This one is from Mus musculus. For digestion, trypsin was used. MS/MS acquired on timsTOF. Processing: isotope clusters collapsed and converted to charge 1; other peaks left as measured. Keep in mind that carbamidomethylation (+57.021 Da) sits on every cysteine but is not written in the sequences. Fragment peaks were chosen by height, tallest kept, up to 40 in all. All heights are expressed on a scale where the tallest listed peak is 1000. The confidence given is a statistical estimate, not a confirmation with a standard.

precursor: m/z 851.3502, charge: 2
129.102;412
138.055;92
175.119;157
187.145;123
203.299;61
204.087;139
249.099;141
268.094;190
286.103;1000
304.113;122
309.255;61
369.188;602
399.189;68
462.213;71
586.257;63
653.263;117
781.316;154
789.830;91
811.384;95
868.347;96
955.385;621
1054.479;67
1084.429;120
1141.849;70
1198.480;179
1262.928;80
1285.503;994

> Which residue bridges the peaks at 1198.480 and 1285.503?
Between the peaks lies a gap of 87.023, matching serine (S), for which the residue mass is 87.032.

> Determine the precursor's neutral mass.
Taking the proton mass 1.00728 off the m/z and then multiplying by 2 gives 1700.686 Da.

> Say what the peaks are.
y1 (175.119), b3-18 (286.103), b3 (304.113), b4-18 (399.189), y6 (653.263), y7 (781.316), y8 (868.347), y9 (955.385), y10 (1084.429), y11 (1198.480), y12 (1285.503)

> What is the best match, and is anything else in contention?
DSTISNESSQSCSSGR
Confidence: firm, 99%

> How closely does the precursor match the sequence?
From the calculated m/z, 851.3527, an error of -2.9 ppm follows.